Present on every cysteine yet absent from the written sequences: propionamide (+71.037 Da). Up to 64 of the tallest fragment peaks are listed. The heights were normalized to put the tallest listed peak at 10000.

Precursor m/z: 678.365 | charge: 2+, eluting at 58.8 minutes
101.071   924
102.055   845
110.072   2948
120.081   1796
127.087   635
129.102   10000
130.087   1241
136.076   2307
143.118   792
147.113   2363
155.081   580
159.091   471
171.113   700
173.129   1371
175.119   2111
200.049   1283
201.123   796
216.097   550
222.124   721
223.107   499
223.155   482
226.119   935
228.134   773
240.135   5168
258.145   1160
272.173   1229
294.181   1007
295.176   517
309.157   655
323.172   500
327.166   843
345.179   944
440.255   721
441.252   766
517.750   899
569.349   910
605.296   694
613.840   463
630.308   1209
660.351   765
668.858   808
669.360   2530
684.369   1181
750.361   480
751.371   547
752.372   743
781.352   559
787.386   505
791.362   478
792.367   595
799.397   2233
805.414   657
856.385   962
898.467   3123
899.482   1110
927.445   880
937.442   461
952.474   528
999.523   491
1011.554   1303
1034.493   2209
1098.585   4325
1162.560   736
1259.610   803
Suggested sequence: EKSIVDDKFFK (99%)
PTMs: none; Elemental formula: C63H98N14O19; Calculated monoisotopic mass: 1354.7133 Da; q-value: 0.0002; Protein: U3 small nucleolar ribonucleoprotein protein MPP10 (MPHOSPH10, O00566); Organism: Homo sapiens; Order taken from the database: none
Labelled peaks: 147.11 -> y1; 294.18 -> y2; 441.25 -> y3; 569.35 -> y4; 684.37 -> y5; 799.40 -> y6; 898.47 -> y7; 1011.55 -> y8; 1098.59 -> y9; 613.84 -> y10^2; 258.15 -> b2; 345.18 -> b3; 787.39 -> b7; 129.10 -> y1-18; 130.09 -> y1-17; 240.14 -> b2-18; 327.17 -> b3-18; 440.26 -> b4-18; 102.06 -> a1; 669.36 -> precursor-18^2; 173.13 -> int SI-28; 201.12 -> int SI; 120.08 -> imm(F)

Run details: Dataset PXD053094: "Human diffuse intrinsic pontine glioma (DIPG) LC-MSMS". The material is from Homo sapiens. Recorded for this sample: material: anti-Flag immunoprecipitate from whole-cell lysate; extract: Flag affinity pull-down, SDS-PAGE gel bands. The digestion used trypsin. Peptides were fragmented with HCD and the spectra were recorded on Q Exactive HF.